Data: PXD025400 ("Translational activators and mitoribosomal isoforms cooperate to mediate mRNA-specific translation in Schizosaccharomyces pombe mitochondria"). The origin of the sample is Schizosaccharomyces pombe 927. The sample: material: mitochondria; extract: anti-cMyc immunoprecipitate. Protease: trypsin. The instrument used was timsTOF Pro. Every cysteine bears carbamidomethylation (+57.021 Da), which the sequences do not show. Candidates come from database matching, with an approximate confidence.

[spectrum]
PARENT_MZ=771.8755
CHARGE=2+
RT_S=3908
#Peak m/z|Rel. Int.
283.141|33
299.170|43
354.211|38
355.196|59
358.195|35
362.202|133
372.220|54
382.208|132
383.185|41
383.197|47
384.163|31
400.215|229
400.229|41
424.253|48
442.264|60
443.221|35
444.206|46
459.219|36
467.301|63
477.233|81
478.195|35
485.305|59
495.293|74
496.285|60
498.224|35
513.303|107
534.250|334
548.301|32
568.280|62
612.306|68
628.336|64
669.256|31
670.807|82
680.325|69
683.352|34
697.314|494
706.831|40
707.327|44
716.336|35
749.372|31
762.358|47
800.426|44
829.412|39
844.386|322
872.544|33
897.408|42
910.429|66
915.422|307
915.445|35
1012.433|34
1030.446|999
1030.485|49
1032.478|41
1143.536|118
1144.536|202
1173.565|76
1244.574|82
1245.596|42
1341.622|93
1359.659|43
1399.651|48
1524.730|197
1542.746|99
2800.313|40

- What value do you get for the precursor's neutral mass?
  1541.736 Da, where the mass equals 2 times (m/z − 1.00728).

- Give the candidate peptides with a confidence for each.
  IANTIDAFYGDAGSK, near certain

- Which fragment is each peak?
  1030.446 y10 | 697.314 y7 | 534.250 y6 | 844.386 y8 | 915.422 y9 | 400.215 b4 | 362.202 y4 | 382.208 b4-H2O | 1143.536 y11 | 513.303 b5 | 1542.746 p | 1341.622 y13-NH3 | 670.807 y13-H2O++ | 1244.574 y12 | 477.233 y5 | 495.293 b5-H2O | 628.336 b6 | 496.285 b5-NH3 | 485.305 a5 | 383.197 b4-NH3 | 444.206 internal NTID | 707.327 y14-NH3++ isotope | 299.170 b3 | 897.408 y9-H2O | 706.831 y14-NH3++ | 829.412 b8-NH3 | 459.219 y5-H2O | 1012.433 y10-H2O

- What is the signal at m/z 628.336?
  m/z 628.336 corresponds to b6, i.e. the first 6 residues (IANTID), charge 1+.

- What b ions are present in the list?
  b3, b4, b5 and b6.